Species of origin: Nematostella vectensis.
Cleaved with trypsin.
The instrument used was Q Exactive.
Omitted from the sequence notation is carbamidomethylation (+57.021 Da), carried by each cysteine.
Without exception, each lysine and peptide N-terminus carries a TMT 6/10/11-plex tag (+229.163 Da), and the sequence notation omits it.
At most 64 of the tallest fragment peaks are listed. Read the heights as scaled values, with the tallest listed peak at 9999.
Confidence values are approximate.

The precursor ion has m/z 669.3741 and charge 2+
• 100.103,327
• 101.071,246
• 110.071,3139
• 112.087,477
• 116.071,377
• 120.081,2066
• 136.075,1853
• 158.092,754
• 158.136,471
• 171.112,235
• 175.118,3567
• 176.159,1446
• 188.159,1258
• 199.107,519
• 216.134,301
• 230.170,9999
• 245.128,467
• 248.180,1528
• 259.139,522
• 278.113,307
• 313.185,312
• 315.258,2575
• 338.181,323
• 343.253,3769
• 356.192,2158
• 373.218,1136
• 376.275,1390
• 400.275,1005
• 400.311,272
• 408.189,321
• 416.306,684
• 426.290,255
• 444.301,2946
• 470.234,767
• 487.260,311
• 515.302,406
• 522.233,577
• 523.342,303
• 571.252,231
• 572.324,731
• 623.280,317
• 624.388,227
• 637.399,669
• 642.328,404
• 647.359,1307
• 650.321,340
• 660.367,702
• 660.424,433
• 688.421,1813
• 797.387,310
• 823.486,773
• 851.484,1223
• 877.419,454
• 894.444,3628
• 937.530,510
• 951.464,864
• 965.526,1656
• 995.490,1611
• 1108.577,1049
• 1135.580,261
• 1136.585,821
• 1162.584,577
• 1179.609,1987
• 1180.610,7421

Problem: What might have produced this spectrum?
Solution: LTPFYNPTR [0.99]

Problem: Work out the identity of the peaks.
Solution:
Imm-R-NH3	112.087
Imm-F	120.081
Imm-Y	136.075
y_1-NH3	158.092
int(TP-CO)	171.112
y_1	175.118
int(TP)	199.107
intact tag	230.170
int(PF)	245.128
y_2-NH3	259.139
int(YN)	278.113
a_1	315.258
b_1	343.253
y_3-NH3	356.192
y_3	373.218
int(PFY)	408.189
a_2	416.306
b_2-H2O	426.290
b_2	444.301
y_4-NH3	470.234
y_4	487.260
int(PFYN)	522.233
b_3-H2O	523.342
y_5	650.321
parent-H2O^2	660.367
a_4	660.424
b_4	688.421
y_6	797.387
a_5	823.486
b_5	851.484
y_7-NH3	877.419
y_7	894.444
a_6	937.530
b_6	965.526
y_8	995.490

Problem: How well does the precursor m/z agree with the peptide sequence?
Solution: Calculated m/z: 669.3744; error: -0.4 ppm.

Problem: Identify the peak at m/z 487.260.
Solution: The ion y_4 accounts for m/z 487.260: the last 4 residues (NPTR), charge 1+.

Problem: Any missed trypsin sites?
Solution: It has none.